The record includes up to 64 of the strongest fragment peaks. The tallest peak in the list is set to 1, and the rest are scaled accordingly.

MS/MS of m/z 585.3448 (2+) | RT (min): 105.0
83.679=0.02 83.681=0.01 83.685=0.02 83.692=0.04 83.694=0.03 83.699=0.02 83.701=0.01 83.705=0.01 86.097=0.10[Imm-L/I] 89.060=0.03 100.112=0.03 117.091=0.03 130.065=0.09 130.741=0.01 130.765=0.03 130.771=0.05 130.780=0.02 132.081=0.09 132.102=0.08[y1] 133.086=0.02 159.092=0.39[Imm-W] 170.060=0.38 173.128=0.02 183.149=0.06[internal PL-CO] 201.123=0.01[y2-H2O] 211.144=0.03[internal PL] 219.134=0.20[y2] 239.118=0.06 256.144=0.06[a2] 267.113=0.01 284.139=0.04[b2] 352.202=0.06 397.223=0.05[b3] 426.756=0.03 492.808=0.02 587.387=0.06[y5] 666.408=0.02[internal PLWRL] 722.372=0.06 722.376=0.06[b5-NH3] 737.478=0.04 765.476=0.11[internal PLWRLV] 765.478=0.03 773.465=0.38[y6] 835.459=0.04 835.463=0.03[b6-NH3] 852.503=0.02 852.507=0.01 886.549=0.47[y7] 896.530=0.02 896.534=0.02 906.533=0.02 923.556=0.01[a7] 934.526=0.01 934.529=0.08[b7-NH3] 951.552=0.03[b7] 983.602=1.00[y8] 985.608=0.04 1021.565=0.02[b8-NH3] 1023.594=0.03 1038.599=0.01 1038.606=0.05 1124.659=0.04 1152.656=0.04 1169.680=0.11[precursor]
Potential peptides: {"WPLWRLVSL": "firm"}
Modifications: none | Chemical formula: C59H88N14O11 | Calculated mass: 1168.6757 Da | Error: -0.6 ppm | Backbone bonds with an ion: 6 of 8 | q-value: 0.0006 | From protein: Biglycan (BGN, P21810) | Protein's organism: Homo sapiens | Observed mass: 1168.675 Da

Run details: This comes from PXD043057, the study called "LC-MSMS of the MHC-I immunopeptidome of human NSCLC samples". Taxonomy: Homo sapiens. Conditions of this sample: material: lung tumor tissue; clinical group: non-small cell lung carcinoma; extract: MHC class I immunoprecipitation (W6/32), eluted peptides. No digest: the peptides were measured without adding a protease. Run on orbitrap.